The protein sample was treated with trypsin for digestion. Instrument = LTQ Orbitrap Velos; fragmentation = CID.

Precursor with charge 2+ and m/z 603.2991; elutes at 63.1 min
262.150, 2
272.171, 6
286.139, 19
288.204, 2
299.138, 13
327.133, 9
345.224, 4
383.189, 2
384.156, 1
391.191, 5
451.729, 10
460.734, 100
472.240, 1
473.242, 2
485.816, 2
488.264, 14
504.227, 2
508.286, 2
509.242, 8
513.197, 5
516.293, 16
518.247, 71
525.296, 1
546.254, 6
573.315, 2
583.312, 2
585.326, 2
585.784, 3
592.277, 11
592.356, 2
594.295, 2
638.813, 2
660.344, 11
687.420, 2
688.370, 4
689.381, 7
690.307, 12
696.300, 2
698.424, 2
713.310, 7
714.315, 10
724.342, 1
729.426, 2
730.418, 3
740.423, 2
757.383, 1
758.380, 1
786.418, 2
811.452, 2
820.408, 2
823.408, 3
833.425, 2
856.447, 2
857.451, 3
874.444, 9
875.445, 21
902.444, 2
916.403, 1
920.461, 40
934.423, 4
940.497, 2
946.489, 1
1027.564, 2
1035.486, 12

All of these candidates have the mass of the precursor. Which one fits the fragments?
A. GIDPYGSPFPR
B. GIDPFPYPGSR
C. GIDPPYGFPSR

The answer is GIDPYGSPFPR, option A. Ion matches (b and y): 13 for A, 8 for B and 8 for C.

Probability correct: 0.99
Peak labels:
m/z 272.17: y2
m/z 286.14: b3
m/z 383.19: b4
m/z 451.73: y8-H2O^2
m/z 460.73: y8^2
m/z 509.24: y9-H2O^2
m/z 516.29: y4
m/z 518.25: y9^2
m/z 546.25: b5
m/z 594.30: p-H2O^2
m/z 660.34: y6
m/z 690.31: b7
m/z 823.41: y7
m/z 902.44: y8-H2O
m/z 920.46: y8
m/z 934.42: b9
m/z 1035.49: y9